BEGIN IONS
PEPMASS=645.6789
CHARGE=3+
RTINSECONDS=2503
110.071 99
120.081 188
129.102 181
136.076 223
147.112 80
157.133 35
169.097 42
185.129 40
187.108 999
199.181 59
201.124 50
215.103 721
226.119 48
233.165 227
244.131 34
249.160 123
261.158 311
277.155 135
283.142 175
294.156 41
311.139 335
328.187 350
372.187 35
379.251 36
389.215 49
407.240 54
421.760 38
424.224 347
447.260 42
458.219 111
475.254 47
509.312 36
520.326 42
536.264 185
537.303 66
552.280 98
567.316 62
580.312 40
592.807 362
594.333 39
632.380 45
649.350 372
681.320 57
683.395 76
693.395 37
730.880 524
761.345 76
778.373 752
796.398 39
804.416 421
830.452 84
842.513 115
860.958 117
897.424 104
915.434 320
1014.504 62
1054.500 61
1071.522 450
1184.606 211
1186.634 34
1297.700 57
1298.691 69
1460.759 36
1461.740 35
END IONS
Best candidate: DVIFYLIGVHPEYQNK
Estimated probability: 0.90
Modifications: none | Calculated mass: 1933.9938 Da | Precursor error: +10.9 ppm | Bond coverage: 14 of 15 | Measured neutral mass: 1934.015 Da | Order not fixed by the main ion series: D1-V2
Peak annotations: 110.07 -> imm. H; 120.08 -> imm. F; 129.10 -> y1-H2O+; 136.08 -> imm. Y; 147.11 -> y1+; 187.11 -> a2+; 215.10 -> b2+; 244.13 -> y2-NH3+; 249.16 -> internal YL-CO; 261.16 -> y2+; 277.16 -> internal YL; 294.16 -> internal GVH; 311.14 -> internal FY; 328.19 -> b3+; 372.19 -> y3-NH3+; 389.22 -> y3+; 407.24 -> internal IGVH; 424.22 -> internal IFY; 447.26 -> a4+; 458.22 -> y7++; 475.25 -> b4+; 536.26 -> y9++; 552.28 -> y4+; 592.81 -> y10++; 649.35 -> y11++; 681.32 -> y5+; 730.88 -> y12++; 761.35 -> y6-NH3+; 778.37 -> y6+; 804.42 -> y13++; 860.96 -> y14++; 897.42 -> y7-H2O+; 915.43 -> y7+; 1014.50 -> y8+; 1054.50 -> y9-NH3+; 1071.52 -> y9+; 1184.61 -> y10+; 1297.70 -> y11+; 1460.76 -> y12+

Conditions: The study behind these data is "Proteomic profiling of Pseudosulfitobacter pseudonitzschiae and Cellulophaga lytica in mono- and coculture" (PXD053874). The study's record names Cellulophaga lytica and Pseudosulfitobacter pseudonitzschiae. Sample details: material: cells from agar colonies; medium: RMAR agar (1.2% agar). Cleaved with trypsin. MS/MS on Orbitrap Exploris 480, fragmentation by HCD.